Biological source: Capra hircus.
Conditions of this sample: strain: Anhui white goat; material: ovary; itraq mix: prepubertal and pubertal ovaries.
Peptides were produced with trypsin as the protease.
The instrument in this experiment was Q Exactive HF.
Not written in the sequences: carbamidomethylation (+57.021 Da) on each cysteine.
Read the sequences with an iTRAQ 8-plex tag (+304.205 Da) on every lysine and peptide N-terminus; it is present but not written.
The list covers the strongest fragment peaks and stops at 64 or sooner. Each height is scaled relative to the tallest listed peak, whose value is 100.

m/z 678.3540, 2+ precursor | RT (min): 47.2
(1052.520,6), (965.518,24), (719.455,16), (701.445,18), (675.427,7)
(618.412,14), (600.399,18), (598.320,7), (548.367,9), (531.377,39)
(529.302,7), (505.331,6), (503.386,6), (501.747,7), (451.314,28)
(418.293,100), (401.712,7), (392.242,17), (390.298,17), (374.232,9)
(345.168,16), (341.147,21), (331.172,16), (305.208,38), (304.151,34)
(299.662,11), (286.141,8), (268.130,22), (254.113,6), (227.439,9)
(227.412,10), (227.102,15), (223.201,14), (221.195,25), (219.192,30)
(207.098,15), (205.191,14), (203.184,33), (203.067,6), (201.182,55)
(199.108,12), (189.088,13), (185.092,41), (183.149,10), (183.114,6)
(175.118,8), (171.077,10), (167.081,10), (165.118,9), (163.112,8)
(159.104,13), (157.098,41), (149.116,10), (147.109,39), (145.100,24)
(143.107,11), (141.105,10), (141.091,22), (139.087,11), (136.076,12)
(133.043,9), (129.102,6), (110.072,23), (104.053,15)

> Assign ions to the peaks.
207.10 -> y2+ +ST | 304.15 -> y3+ +P | 418.29 -> b1+ +I | 531.38 -> b2+ +L | 618.41 -> b3+ +S | 719.46 -> b4+ +T | 965.52 -> b6+ +MD | 189.09 -> y2-H2O+ | 286.14 -> y3-H2O+ | 600.40 -> b3-H2O+ | 701.45 -> b4-H2O+ | 390.30 -> a1+ | 503.39 -> a2+ | 104.05 -> immonium M | 305.21 -> cleaved tag

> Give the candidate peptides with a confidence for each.
ILSTMDSPST
Match confidence: 99%

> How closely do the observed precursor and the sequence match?
Theoretical m/z 678.3551; mass error -1.7 ppm.